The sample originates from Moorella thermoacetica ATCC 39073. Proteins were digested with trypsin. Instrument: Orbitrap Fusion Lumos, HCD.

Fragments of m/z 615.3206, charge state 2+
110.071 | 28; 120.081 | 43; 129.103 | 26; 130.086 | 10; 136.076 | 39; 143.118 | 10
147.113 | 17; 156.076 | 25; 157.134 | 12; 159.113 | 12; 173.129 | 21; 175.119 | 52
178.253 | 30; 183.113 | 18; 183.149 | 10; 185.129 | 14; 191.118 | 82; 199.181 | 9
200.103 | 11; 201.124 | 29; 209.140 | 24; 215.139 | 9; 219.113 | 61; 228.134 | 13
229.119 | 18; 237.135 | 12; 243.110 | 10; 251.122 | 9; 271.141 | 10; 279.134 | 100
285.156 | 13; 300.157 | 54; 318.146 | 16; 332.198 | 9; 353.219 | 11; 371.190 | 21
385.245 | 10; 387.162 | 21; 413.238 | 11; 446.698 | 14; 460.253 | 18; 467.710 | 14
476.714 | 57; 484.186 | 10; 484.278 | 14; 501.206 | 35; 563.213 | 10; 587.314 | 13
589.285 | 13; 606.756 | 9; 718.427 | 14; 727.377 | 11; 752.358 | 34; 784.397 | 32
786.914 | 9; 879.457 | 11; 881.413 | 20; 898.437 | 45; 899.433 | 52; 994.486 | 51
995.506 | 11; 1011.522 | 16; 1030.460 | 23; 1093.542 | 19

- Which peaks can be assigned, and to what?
  - 110.071: Imm-H
- 120.081: Imm-F
- 156.076: y1
- 191.118: a2
- 219.113: b2
- 243.110: y2
- 285.156: internal-LNG
- 332.198: b3
- 387.162: y4
- 484.186: y5-NH3
- 501.206: y5
- 727.377: y7
- 784.397: y8
- 881.413: y9-NH3
- 898.437: y9
- 994.486: y10-NH3
- 1011.522: y10

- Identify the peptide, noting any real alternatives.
  AFLNGLLNSGSH [99%]